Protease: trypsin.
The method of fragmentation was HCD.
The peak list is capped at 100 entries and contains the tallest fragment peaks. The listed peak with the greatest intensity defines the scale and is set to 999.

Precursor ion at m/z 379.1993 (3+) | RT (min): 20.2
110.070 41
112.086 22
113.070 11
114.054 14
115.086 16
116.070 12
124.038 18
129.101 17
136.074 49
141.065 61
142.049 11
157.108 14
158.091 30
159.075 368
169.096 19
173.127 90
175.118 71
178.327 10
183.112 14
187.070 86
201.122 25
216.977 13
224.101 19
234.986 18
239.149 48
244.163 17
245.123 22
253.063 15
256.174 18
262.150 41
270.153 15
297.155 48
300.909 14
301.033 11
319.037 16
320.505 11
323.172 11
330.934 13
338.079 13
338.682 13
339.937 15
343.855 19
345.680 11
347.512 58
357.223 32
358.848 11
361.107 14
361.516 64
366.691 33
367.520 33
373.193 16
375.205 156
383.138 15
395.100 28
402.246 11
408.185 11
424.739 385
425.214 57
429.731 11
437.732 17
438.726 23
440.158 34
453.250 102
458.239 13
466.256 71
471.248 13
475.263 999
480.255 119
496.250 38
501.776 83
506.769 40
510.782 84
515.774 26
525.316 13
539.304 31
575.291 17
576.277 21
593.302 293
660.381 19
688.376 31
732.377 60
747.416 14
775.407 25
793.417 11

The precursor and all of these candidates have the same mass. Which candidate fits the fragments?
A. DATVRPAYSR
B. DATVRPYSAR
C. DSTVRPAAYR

DATVRPAYSR, option A.

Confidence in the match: 0.99
Matched peaks:
* 175.12 = y1
* 262.15 = y2
* 425.21 = y3
* 496.25 = y4
* 593.30 = y5
* 297.16 = y5 2+
* 375.21 = y6 2+
* 424.74 = y7 2+
* 475.26 = y8 2+
* 510.78 = y9 2+
* 187.07 = b2
* 157.11 = y1-H2O
* 158.09 = y1-NH3
* 245.12 = y2-NH3
* 408.19 = y3-NH3
* 575.29 = y5-H2O
* 576.28 = y5-NH3
* 732.38 = y6-NH3
* 366.69 = y6-NH3 2+
* 466.26 = y8-H2O 2+
* 501.78 = y9-H2O 2+
* 159.08 = a2
* 373.19 = prec-H2O 3+
* 169.10 = PA internal
* 173.13 = TV-CO internal
* 183.11 = TV-H2O internal
* 201.12 = TV internal
* 256.17 = VR internal
* 357.22 = TVR internal
* 112.09 = Imm-R-NH3
* 136.07 = Imm-Y